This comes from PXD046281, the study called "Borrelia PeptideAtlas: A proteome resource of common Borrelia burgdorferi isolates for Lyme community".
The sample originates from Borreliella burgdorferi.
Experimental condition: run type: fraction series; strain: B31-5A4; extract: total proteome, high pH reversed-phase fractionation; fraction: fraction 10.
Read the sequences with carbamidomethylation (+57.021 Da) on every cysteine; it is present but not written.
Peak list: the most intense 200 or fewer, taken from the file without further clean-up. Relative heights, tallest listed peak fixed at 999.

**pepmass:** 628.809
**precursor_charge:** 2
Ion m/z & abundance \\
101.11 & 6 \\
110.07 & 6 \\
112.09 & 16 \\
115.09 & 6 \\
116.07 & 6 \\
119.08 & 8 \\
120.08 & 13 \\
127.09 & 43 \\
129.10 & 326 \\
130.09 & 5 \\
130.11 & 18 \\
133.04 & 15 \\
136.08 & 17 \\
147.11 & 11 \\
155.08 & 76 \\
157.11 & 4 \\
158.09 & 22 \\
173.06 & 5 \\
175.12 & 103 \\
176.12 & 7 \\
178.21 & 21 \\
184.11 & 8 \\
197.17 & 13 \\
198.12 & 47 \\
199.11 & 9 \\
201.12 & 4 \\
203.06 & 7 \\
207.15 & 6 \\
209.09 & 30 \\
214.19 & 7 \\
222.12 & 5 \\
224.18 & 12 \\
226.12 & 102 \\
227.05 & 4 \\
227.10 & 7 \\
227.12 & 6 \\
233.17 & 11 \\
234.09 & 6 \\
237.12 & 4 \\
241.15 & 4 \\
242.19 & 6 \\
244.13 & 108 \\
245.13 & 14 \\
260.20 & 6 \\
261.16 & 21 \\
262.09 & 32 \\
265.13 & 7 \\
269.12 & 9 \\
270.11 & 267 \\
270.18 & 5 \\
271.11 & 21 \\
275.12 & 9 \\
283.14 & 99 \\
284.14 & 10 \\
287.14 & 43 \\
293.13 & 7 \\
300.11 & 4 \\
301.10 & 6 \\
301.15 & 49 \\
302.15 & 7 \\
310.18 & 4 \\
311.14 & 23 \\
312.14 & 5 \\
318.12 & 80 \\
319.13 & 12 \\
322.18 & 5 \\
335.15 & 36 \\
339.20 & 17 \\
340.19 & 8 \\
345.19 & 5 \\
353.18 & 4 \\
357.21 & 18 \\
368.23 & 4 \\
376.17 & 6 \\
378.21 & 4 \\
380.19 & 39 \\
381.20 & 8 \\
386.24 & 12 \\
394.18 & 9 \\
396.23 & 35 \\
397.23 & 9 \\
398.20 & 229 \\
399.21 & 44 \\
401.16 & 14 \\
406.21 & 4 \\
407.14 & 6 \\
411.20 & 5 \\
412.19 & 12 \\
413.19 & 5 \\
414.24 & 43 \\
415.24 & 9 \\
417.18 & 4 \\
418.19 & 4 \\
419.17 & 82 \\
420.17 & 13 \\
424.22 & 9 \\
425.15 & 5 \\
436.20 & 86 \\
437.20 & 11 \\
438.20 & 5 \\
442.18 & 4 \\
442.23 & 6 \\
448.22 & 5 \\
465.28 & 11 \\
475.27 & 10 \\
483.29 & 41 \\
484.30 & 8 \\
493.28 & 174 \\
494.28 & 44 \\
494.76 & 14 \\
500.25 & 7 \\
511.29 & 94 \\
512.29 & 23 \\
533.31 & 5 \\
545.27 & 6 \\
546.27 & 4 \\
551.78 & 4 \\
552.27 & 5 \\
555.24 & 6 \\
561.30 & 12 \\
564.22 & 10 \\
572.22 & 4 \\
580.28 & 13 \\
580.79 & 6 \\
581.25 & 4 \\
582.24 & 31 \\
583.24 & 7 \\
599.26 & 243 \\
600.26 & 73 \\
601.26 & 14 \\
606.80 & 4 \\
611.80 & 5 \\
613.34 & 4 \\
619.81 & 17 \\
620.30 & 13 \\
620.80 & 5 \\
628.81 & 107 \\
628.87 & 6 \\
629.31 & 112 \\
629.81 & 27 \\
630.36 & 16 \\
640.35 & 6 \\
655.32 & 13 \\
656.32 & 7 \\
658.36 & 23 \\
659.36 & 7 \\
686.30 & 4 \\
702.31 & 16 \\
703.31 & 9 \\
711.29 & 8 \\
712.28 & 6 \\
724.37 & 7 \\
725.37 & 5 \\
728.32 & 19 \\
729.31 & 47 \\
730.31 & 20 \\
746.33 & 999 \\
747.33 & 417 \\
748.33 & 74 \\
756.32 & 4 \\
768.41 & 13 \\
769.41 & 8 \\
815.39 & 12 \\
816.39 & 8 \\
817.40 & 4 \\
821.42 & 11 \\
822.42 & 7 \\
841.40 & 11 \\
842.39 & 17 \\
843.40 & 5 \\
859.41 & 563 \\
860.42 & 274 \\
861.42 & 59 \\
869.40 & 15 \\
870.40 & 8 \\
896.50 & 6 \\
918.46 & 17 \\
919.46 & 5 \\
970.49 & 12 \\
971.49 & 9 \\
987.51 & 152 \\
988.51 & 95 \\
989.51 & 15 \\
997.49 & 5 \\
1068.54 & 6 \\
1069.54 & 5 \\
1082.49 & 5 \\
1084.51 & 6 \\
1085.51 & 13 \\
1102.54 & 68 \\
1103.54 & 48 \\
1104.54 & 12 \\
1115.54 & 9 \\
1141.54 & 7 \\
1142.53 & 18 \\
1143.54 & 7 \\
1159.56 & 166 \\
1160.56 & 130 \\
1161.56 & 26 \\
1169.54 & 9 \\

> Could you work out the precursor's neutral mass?
Subtract 1.00728 from the m/z and multiply the result by 2: 1255.603 Da.

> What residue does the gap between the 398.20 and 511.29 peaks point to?
Observed difference: 113.09. Matching residue: leucine or isoleucine (L/I). Residue mass: 113.08.

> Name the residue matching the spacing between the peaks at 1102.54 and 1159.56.
Gap of 57.02 observed, consistent with residue mass 57.02 for glycine (G).

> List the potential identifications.
PGDKIFYTCR (prob. 99%)

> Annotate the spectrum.
y5 (746.33) | y6 (859.41) | y5 13C (747.33) | y6 13C (860.42) | b3 (270.11) | y4 (599.26) | b4 (398.20) | b5-H2O (493.28) | y9 (1159.56) | y7 (987.51) | y9 13C (1160.56) | prec 2+ 13C (629.31) | internal-DK (244.13) | prec 2+ (628.81) | y1 (175.12) | internal-FY-CO (283.14) | y7 13C (988.51) | b5 (511.29) | y3 (436.20) | y3-NH3 (419.17) | y2-NH3 (318.12) | b2 (155.08) | y5 13C2 (748.33) | y4 13C (600.26) | y8 (1102.54) | y6 13C2 (861.42) | internal-GDK (301.15) | y8 13C (1103.54) | y5-NH3 (729.31) | b5-H2O 13C (494.28) | b4 13C (399.21) | internal-GDKI (414.24) | a2 (127.09) | a5 (483.29) | b4-H2O (380.19) | y2 (335.15) | internal-TC (262.09) | y4-NH3 (582.24) | prec 2+ 13C2 (629.81) | y9 13C2 (1161.56) | internal-FY (311.14) | b6 (658.36) | b5 13C (512.29) | y1-NH3 (158.09) | b3 13C (271.11) | internal-IF (261.16) | y5-NH3 13C (730.31) | y5-H2O (728.32) | internal-DKI (357.21) | y9-NH3 (1142.53) | prec-H2O 2+ (619.81) | imm. Y (136.08) | y6-NH3 (842.39) | imm. R-NH3 (112.09) | a6 (630.36) | y7 13C2 (989.51) | imm. C(cam) (133.04) | y4 13C2 (601.26) | internal-DK 13C (245.13) | y3-NH3 13C (420.17) | imm. F (120.08) | y8-NH3 (1085.51) | y9 2+ (580.28) | prec-H2O 2+ 13C (620.30) | y7-NH3 (970.49) | y8 13C2 (1104.54) | internal-FYT (412.19) | y2-NH3 13C (319.13) | b7 (821.42) | internal-IF-CO (233.17) | y3 13C (437.20) | y6-H2O (841.40) | internal-FY-CO 13C (284.14) | internal-GDKI 13C (415.24) | y7-NH3 13C (971.49) | internal-FYT-H2O (394.18) | internal-IFY (424.22) | a5 13C (484.30) | b4-H2O 13C (381.20) | b6 13C (659.36) | y4-NH3 13C (583.24) | y9-NH3 13C (1143.54) | internal-KI-CO (214.19) | y9-H2O (1141.54) | y1 13C (176.12) | b7 13C (822.42) | internal-GDK 13C (302.15) | b6-H2O (640.35) | y9 2+ 13C (580.79) | internal-YTC-H2O (407.14) | internal-TC-CO (234.09) | internal-KI (242.19) | imm. K (101.11) | internal-YTC (425.15) | y6-NH3 13C (843.40) | internal-GD (173.06) | internal-FYT 13C (413.19) | internal-FY 13C (312.14) | y8 2+ 13C (552.27) | y3 13C2 (438.20) | b9 (1082.49) | prec-H2O 2+ 13C2 (620.80) | y1-H2O (157.11) | y3-H2O (418.19) | y4-H2O (581.25) | y8 2+ (551.78) | internal-FYTC (572.22)

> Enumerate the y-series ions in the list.
y1, y2, y3, y4, y5, y6, y7, y8 and y9.

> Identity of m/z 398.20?
It is b4 at m/z 398.20: the first 4 residues (PGDK), charge 1+.